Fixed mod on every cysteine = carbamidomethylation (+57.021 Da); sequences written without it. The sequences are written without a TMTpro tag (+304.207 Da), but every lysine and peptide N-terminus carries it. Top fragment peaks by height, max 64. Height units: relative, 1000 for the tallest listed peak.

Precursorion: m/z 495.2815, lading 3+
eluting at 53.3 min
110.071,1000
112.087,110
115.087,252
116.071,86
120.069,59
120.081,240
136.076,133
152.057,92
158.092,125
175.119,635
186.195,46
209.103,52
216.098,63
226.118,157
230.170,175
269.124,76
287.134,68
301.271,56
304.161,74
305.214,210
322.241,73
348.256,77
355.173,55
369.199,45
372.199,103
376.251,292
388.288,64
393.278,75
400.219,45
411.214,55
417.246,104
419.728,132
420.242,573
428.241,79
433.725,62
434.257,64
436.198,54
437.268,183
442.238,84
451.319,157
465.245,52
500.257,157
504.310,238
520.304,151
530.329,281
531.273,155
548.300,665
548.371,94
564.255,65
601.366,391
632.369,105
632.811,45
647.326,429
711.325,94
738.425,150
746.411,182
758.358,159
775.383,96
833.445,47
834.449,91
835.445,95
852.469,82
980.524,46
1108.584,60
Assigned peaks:
- y1+ +R, 175.119
- y2+ +E, 304.161
- y3+ +L, 417.246
- y4+ +L, 530.329
- y5+ +A, 601.366
- y6+ +H, 738.425
- y7+ +N, 852.469
- y8+ +Q, 980.524
- y9+ +Q, 1108.584
- b1+ +A, 376.251
- b2+ +Q, 504.310
- b3+ +Q, 632.369
- b4+ +N, 746.411
- b5++ +H, 442.238
- y1-NH3+, 158.092
- y2-NH3+, 287.134
- y3-NH3+, 400.219
- y7-NH3+, 835.445
- b5-NH3++, 433.725
- a1+, 348.256
- int(HA), 209.103
- Imm-H, 110.071
- Imm-R-NH3, 112.087
- tag ion, 305.214
Best match: AQQNHALLER
Conf.: 0.99
PTMs: only the fixed ones
Molecular formula: C57[13C]7H107N19[15N]2O19
Calculated monoisotopic mass: 1482.8228 Da
Error: -0.1 ppm
Share of listed intensity explained: 46%
Bonds covered: 9 of 9
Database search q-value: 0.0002
Protein match: DNA-directed RNA polymerase III subunit RPC5 (POLR3E, Q9NVU0)
Protein positions: 468-477
Organism: Homo sapiens
Precursor neutral mass: 1482.823 Da
Order not fixed by the main ion series: none

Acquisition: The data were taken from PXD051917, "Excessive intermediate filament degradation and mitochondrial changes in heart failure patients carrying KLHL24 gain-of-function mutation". Organism(s): Homo sapiens. Cleaved with trypsin. The mass spectrometer used was Orbitrap Exploris 480, with HCD as the fragmentation method.